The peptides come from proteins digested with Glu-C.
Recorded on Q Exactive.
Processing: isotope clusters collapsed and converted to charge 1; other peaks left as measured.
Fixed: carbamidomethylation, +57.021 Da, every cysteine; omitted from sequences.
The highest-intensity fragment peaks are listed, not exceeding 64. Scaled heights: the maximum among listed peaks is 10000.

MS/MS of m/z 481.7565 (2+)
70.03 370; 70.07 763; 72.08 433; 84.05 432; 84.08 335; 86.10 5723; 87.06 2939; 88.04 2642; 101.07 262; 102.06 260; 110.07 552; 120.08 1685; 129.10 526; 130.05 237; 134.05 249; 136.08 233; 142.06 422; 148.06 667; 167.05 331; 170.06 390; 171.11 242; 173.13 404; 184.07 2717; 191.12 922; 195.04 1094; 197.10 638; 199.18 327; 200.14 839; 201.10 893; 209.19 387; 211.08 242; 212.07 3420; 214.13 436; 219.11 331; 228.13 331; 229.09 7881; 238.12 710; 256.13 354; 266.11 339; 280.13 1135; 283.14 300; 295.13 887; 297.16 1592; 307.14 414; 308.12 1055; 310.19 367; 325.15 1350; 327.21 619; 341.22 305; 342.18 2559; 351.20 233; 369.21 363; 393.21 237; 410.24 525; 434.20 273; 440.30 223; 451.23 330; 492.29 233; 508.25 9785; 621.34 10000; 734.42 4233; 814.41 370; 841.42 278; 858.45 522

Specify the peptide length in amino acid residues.
Number of residues: 8.

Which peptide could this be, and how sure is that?
NNLLGRFE [near certain, 99%]

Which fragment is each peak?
{"84.05": "imm. E-H2O", "86.10": "imm. L/I", "87.06": "a1", "102.06": "imm. E", "120.08": "imm. F", "130.05": "y1-H2O", "148.06": "y1", "171.11": "int. LG", "200.14": "int. NL-CO", "201.10": "a2", "211.08": "b2-H2O", "212.07": "b2-NH3", "214.13": "int. GR", "228.13": "int. NL", "229.09": "b2", "295.13": "y2", "325.15": "b3-NH3", "327.21": "int. LGR", "341.22": "int. NLL", "342.18": "b3", "434.20": "y3-NH3", "440.30": "int. LLGR", "451.23": "y3", "508.25": "y4", "621.34": "y5", "734.42": "y6"}

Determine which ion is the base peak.
For m/z 621.34, the assignment is y5: the last 5 residues (LGRFE), charge 1+.

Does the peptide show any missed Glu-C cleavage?
Zero missed sites.

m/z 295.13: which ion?
Ion y2 is the peak at m/z 295.13: the last 2 residues (FE), charge 1+.

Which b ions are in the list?
b2 and b3.